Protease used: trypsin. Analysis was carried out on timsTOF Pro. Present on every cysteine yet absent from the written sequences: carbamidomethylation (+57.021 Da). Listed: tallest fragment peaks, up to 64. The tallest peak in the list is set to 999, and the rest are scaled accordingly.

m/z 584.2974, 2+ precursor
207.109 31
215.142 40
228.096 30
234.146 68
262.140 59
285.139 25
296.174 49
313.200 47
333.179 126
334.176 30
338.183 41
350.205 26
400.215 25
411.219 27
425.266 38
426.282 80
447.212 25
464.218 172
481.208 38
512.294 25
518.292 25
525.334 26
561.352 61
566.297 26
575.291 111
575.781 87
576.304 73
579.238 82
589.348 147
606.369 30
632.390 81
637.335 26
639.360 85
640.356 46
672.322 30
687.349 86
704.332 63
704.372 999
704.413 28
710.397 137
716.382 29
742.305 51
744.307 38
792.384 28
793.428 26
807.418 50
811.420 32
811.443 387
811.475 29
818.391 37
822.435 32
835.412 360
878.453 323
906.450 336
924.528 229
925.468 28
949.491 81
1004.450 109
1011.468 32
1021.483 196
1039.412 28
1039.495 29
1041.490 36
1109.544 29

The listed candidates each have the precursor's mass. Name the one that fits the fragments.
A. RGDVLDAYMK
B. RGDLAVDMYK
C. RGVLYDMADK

Answer: C

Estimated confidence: 99%
Explained peaks: y2 = 262.14; b3-NH3 = 296.17; b3 = 313.20; y3 = 333.18; b4 = 426.28; y4 = 464.22; a5 = 561.35; prec-H2O^2 = 575.29; prec-NH3^2 = 575.78; y5 = 579.24; b5 = 589.35; b6-NH3 = 687.35; b6 = 704.37; y6 = 742.31; a7 = 807.42; b7-NH3 = 818.39; b7 = 835.41; a8 = 878.45; b8 = 906.45; b9-NH3 = 1004.45; y9 = 1011.47; b9 = 1021.48